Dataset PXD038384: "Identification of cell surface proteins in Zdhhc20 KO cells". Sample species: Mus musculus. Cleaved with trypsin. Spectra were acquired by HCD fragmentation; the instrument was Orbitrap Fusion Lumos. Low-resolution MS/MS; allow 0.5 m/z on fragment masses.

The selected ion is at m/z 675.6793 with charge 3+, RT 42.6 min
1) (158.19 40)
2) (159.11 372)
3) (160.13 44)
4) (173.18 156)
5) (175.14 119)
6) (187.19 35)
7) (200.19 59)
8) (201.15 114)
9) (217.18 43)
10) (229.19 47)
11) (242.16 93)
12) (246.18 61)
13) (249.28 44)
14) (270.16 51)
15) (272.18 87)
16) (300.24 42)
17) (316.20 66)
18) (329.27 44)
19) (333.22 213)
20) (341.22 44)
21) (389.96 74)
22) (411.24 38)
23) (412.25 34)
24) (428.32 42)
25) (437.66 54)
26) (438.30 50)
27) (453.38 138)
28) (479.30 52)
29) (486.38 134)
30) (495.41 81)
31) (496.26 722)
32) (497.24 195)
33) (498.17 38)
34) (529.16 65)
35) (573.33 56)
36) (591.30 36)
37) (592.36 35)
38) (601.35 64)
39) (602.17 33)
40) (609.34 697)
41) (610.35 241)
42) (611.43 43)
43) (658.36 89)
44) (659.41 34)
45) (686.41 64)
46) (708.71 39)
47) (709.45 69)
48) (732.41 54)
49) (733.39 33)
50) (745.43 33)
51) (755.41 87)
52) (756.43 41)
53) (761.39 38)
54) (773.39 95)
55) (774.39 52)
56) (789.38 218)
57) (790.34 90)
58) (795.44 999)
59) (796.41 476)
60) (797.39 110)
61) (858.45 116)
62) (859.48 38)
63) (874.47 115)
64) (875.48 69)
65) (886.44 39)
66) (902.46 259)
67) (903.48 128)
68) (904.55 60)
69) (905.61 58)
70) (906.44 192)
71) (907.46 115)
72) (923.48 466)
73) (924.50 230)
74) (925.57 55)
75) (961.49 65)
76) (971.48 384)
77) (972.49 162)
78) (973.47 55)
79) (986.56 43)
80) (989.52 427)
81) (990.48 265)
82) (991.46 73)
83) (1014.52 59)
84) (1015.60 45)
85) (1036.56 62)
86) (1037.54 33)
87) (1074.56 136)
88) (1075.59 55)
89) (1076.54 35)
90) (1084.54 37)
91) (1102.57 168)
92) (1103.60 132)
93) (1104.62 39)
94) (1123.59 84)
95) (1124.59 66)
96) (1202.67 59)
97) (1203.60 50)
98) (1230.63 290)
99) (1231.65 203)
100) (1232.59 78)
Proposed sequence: TDIRDMGLSLQWLYSAR [firm]
Mods: none
Error: +0.6 ppm
Stretches of unproven order: T1-D2, I3-D5
Interpreted peaks: 175.14 = y1; 246.18 = y2; 333.22 = y3; 496.26 = y4; 609.34 = y5; 795.44 = y6; 923.48 = y7; 1036.56 = y8; 1123.59 = y9; 217.18 = b2; 601.35 = b5; 732.41 = b6; 789.38 = b7; 902.46 = b8; 989.52 = b9; 495.41 = b9++; 1102.57 = b10; 1230.63 = b11; 229.19 = y2-NH3; 316.20 = y3-NH3; 591.30 = y5-H2O; 906.44 = y7-NH3; 971.48 = b9-H2O; 1084.54 = b10-H2O; 486.38 = b4 or b9-H2O++; 159.11 = imm W; 497.24 = y4 iso1; 602.17 = b5 iso1; 610.35 = y5 iso1; 733.39 = b6 iso1; 790.34 = b7 iso1; 796.41 = y6 iso1; 903.48 = b8 iso1; 907.46 = y7-NH3 iso1; 924.50 = y7 iso1; 972.49 = b9-H2O iso1; 990.48 = b9 iso1; 1037.54 = y8 iso1; 1103.60 = b10 iso1; 1124.59 = y9 iso1; 1231.65 = b11 iso1